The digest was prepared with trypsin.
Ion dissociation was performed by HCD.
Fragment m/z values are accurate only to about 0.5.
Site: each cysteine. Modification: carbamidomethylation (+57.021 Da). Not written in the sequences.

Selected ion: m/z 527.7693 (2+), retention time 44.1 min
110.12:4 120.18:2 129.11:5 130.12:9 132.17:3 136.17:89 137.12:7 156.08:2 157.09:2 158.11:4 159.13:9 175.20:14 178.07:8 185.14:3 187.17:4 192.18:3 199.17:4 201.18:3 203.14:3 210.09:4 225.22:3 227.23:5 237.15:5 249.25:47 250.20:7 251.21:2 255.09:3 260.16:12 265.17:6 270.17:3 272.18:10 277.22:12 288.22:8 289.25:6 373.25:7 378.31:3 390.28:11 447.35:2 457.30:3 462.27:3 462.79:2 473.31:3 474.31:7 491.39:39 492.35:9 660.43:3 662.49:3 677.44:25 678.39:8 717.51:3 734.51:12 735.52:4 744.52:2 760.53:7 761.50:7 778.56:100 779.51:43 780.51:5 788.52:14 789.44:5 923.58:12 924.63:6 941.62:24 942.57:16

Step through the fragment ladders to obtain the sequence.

Precursor m/z 527.7693 at 2+ works out to 1053.524 Da neutral mass.

y series | from C-terminus | start H2O + H+ (19.018):
y1 175.20: +156.18 = R
y2 289.25: +114.05 = N
y3 390.28: +101.03 = T
y4 491.39: +101.11 = T
y5 677.44: +186.05 = W
y6 778.56: +101.12 = T
y7 941.62: +163.06 = Y
What is left from the last y ion to MH+: 112.91 = L/I

b ions: N-terminus first, starting mass one proton (1.007):
b2 277.22: +276.21 = tentatively E + F, or E + M(+15.99), or L/I + Y, order unknown
b3 378.31: +101.09 = T

The peptide matched here is IYTWTTNR; its mass is calculated as 1053.524 Da. The steps do not tell L from I, so the letters chosen there are not shown by the ladders.

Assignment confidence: 99%
Fragment ions: 136.17: Imm-Y; 158.11: y1-NH3; 159.13: Imm-W; 175.20: y1; 249.25: a2; 272.18: y2-NH3; 277.22: b2; 289.25: y2; 373.25: y3-NH3; 378.31: b3; 390.28: y3; 473.31: y4-H2O; 474.31: y4-NH3; 491.39: y4; 492.35: y4 isotope; 660.43: y5-NH3; 677.44: y5; 678.39: y5 isotope; 760.53: y6-H2O; 778.56: y6; 779.51: y6 isotope; 923.58: y7-H2O; 924.63: y7-H2O isotope; 941.62: y7; 942.57: y7 isotope